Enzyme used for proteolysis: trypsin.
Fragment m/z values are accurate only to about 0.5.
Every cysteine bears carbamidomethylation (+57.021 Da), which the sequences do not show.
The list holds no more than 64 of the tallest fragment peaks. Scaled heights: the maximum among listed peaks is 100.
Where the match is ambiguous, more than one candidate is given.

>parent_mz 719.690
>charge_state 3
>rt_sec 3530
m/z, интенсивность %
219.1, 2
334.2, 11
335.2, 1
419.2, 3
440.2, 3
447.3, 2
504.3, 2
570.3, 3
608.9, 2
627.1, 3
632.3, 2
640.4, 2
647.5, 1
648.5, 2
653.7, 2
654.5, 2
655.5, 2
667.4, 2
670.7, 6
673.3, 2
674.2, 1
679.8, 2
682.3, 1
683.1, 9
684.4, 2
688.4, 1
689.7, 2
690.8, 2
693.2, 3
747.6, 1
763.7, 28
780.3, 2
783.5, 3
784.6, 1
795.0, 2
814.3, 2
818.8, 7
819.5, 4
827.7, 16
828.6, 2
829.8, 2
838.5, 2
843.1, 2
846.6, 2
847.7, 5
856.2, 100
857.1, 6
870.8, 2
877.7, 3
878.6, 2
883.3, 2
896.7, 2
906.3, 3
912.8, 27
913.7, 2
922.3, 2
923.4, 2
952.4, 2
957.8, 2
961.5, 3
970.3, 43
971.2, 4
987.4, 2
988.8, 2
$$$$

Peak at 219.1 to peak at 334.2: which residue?
Between the peaks lies a gap of 115.1, matching aspartate (D), for which the residue mass is 115.0.

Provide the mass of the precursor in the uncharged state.
M = (m/z − 1.00728) × 3 = 2156.048 Da.

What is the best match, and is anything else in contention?
AFDLGQDASIDQIETLHQR - secure, 99%

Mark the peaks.
m/z 219.1: b2
m/z 334.2: b3
m/z 440.2: y3
m/z 447.3: b4
m/z 570.3: y9++
m/z 627.1: y10++
m/z 670.7: y11++
m/z 763.7: y13++
m/z 783.5: y6
m/z 784.6: y6 M+1
m/z 827.7: y14++
m/z 856.2: y15++
m/z 912.8: y16++
m/z 970.3: y17++

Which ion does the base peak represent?
Assignment for m/z 856.2: y15++, i.e. the last 15 residues (GQDASIDQIETLHQR), charge 2+.

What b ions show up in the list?
b2, b3 and b4.